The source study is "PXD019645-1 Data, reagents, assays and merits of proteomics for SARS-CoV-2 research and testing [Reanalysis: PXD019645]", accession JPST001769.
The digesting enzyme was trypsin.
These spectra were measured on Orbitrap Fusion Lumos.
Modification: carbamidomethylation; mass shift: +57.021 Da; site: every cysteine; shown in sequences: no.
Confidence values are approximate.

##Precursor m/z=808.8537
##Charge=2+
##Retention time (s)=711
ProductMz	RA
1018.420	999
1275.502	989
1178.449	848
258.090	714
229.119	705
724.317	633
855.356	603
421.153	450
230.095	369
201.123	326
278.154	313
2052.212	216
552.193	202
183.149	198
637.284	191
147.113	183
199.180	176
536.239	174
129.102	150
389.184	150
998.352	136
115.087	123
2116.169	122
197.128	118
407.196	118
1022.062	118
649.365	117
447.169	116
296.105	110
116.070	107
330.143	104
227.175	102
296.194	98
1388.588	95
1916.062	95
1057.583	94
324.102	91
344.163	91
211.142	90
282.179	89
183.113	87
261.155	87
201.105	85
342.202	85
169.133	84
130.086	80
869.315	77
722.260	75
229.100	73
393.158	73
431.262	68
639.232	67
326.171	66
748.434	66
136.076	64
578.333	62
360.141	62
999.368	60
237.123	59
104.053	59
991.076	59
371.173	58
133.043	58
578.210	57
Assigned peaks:
104.053	imm. M
129.102	y1-H2O+
130.086	y1-NH3+
133.043	imm. C(cam)
136.076	imm. Y
147.113	y1+
183.149	int(LP-CO)
201.123	a2+
211.142	int(LP)
229.119	b2+
230.095	int(PC-CO)
258.090	int(PC)
278.154	y2+
296.105	int(CY-CO)
324.102	int(CY)
326.171	int(DLP)
342.202	b3+
360.141	int(TEE)
371.173	int(LPC)
389.184	y3-H2O+
407.196	y3+
421.153	int(PCY)
447.169	int(STEE)
536.239	y4+
552.193	int(PCYM)
637.284	y5+
724.317	y6+
855.356	y7+
1018.420	y8+
1178.449	y9+
1275.502	y10+
1388.588	y11+
Leading candidate: IDLPCYMSTEEMK
Match probability: 99%
Competing matches: n/a
Error: -0.2 ppm; Intensity explained: 75%; Bonds covered: 11 of 12; Precursor neutral mass: 1615.693 Da